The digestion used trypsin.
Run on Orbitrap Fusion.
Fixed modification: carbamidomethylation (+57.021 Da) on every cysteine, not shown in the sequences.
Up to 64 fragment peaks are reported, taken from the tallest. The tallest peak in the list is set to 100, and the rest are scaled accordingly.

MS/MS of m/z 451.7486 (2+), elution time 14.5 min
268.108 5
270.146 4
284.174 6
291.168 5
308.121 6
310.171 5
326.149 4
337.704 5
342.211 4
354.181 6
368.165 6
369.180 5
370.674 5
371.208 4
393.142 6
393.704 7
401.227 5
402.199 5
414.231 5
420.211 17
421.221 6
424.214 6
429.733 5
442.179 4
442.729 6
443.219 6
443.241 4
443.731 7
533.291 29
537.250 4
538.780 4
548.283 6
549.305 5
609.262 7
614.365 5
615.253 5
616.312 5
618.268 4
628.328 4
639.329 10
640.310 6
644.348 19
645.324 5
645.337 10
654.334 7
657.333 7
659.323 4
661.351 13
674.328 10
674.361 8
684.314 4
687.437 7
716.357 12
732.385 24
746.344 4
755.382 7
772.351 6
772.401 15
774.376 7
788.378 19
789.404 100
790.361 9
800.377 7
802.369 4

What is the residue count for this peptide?
Residue count: 9.

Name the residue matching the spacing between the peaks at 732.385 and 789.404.
The distance between the peaks is 57.019, which fits the residue mass of glycine (G), 57.021.

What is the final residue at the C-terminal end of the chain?
Lysine, i.e. K.

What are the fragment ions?
y3 +GSK 291.168, y4 +E 420.211, y5 +L 533.291, y6 +Q 661.351, y7 +A 732.385, y8 +G 789.404, y4-H2O 402.199, precursor-NH3^2+ 443.241

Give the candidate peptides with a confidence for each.
LGAQLEGSK
Confidence in the match: strong, 90%
Competing matches: IGAQLEGSK [very weak, 5%]
These differ only by I and L, which have the same mass.

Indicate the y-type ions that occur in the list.
y3, y4, y5, y6, y7 and y8.

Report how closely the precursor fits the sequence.
The calculated m/z is 451.7507, so the error is -4.7 ppm.